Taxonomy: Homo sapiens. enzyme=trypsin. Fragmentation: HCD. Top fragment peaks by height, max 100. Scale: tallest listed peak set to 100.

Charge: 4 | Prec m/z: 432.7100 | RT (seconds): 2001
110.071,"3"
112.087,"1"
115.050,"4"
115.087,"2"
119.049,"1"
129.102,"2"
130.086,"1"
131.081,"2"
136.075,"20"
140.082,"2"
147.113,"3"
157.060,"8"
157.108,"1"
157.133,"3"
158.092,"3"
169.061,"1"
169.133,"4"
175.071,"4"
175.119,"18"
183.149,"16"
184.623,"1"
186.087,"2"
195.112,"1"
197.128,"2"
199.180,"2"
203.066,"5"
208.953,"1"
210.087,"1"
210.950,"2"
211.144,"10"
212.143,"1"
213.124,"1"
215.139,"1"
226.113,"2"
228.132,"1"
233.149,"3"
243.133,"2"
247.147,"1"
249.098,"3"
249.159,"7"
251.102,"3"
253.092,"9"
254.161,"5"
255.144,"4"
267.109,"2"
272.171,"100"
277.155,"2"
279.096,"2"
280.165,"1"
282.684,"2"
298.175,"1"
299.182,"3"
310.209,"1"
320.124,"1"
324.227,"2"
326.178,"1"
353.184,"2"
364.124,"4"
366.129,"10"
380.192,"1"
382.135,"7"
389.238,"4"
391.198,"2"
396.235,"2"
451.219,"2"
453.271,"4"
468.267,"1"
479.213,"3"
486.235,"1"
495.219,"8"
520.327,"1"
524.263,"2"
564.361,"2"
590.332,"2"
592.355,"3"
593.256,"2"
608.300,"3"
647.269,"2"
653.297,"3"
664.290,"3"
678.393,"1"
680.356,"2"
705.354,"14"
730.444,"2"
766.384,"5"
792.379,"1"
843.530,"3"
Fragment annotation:
175.119  y1 +R
272.171  y2 +P
653.297  y5 +EHD
766.384  y6 +I
326.178  y8^3 +PI
203.066  b2 +SD
366.129  b3 +Y
479.213  b4 +I
157.108  y1-18
158.092  y1-17
254.161  y2-18
255.144  y2-17
647.269  b6-18
175.071  a2
451.219  a4
183.149  internal PI-28
211.144  internal PI
215.139  internal IE-28
243.133  internal IE
249.098  internal EH-18
249.159  internal YI-28
251.102  internal DY-28
253.092  internal HD
267.109  internal EH
277.155  internal YI
279.096  internal DY
280.165  internal SPI-18
298.175  internal SPI
324.227  internal PII
364.124  internal EHD-18
380.192  internal IEH
382.135  internal EHD
453.271  internal PIIE
495.219  internal IEHD
590.332  internal PIIEH
705.354  internal PIIEHD
110.071  immonium H
112.087  immonium R-17
136.075  immonium Y
Ranked matches:
1. SDYIN(deam)ASPIIEHDPR, 90%
2. SDYINASPIIEHDPR with an M+1 precursor, 10%
Deamidation and a 13C precursor both add about 1 Da.
Formula: C75H114N20O27
Calculated monoisotopic mass: 1726.8162 Da
Error: -3.1 ppm
From protein: Receptor-type tyrosine-protein phosphatase-like N (PTPRN, Q16849)
Order not shown by the fragments: S1-D2, N5-S7, P8-I9, E11-D13